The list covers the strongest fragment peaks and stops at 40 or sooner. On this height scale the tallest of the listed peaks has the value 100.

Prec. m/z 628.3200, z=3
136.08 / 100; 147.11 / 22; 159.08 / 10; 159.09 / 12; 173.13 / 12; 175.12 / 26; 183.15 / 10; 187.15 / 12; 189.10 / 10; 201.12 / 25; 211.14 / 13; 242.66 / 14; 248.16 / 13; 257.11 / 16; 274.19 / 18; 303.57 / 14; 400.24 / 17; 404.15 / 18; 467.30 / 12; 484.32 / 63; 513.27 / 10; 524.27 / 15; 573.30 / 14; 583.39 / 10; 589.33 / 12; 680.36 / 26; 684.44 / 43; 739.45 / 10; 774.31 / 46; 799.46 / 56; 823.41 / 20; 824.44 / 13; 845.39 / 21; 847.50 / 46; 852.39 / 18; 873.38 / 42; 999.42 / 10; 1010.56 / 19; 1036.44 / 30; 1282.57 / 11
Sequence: RGW[Oxidation]DENVYYTVPLVR
Confidence: 70%
Measured neutral mass: 1881.938 Da
Fragment annotation: 136.08 immonium Y; 484.32 y4; 847.50 y7; 774.31 b6; 684.44 y6; 873.38 b7; 1036.44 b8; 175.12 y1; 201.12 TV internal; 845.39 a7; 1010.56 y8; 274.19 y2; 257.11 b4-H2O^2+; 242.66 y4^2+; 211.14 PL internal; 159.09 immonium W; 173.13 TV-CO internal; 467.30 y4-NH3; 583.39 y5; 183.15 PL-CO internal

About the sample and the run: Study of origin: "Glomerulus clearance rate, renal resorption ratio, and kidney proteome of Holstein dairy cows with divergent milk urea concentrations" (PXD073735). Species of origin: Bos taurus. enzyme=trypsin. The experiment used Q Exactive HF as its mass spectrometer.